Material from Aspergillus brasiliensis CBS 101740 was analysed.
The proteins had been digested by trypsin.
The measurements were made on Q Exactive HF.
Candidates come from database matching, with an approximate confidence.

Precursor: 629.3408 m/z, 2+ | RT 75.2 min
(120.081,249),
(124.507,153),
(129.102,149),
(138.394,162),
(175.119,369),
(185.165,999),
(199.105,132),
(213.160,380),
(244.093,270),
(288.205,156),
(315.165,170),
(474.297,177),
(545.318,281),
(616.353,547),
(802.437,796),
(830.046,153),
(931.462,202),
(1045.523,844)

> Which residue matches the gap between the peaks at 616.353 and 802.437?
The residue mass of tryptophan (W) is 186.079, which matches the gap of 186.084.

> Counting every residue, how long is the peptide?
Its length is 10 residues.

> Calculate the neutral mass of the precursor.
By the relation M = (m/z − 1.00728) × 2, M is 1256.667 Da.

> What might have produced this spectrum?
VLNEWAAWIR, 99%

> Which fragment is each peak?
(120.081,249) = unknown,
(124.507,153) = unknown,
(129.102,149) = unknown,
(138.394,162) = unknown,
(175.119,369) = y1,
(185.165,999) = a2,
(199.105,132) = unknown,
(213.160,380) = b2,
(244.093,270) = int(NE),
(288.205,156) = y2,
(315.165,170) = unknown,
(474.297,177) = unknown,
(545.318,281) = y4,
(616.353,547) = y5,
(802.437,796) = y6,
(830.046,153) = unknown,
(931.462,202) = unknown,
(1045.523,844) = y8

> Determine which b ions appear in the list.
b2.

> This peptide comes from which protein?
Eukaryotic translation initiation factor 3 subunit B (PRT1, A0A1L9UT52), residues 675 to 684.

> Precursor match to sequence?
The error is +0.4 ppm relative to the theoretical m/z of 629.3406.

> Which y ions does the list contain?
y1, y2, y4, y5, y6 and y8.